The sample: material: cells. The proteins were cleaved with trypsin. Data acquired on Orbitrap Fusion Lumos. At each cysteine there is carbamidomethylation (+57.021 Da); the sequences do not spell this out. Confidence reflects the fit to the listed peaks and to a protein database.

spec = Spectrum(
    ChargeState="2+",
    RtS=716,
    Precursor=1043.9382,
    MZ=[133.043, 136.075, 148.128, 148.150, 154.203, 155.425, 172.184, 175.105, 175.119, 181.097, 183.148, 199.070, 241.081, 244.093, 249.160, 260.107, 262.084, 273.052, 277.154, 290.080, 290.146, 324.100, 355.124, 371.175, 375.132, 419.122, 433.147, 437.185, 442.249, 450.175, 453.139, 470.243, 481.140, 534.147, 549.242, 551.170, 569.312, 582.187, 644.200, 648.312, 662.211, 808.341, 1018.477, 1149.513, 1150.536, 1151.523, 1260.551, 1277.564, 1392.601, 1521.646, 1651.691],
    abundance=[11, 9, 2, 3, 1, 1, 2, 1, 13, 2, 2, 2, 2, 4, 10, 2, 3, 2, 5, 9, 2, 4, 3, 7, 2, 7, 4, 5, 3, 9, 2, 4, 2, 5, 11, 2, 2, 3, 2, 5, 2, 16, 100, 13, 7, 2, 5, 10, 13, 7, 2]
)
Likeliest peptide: LYCEEDQMPICVVCDR
Match probability: 0.99
Elemental formula: C85H135N23O30S4
Monoisotopic mass: 2085.8628 Da
Explained intensity: 84%
Residues the ladder does not order: L1-Y2, D6-Q7, P9-I10
Peaks accounted for: y1 = 175.119; y2 = 290.146; y3 = 450.175; y4 = 549.242; y5 = 648.312; y6 = 808.341; y8 = 1018.477; y9 = 1149.513; y11 = 1392.601; y12 = 1521.646; b2 = 277.154; b3 = 437.185; y3-NH3 = 433.147; y10-NH3 = 1260.551; a2 = 249.160; int DQ = 244.093; int QM = 260.107; int CE-CO = 262.084; int CE = 290.080; int YC = 324.100; int PIC = 371.175; int DQM = 375.132; int CEE = 419.122; int YCE = 453.139; int QMPI = 470.243; int CEED = 534.147; int PICVV = 569.312; int YCEE = 582.187; immonium C(cam) = 133.043; immonium Y = 136.075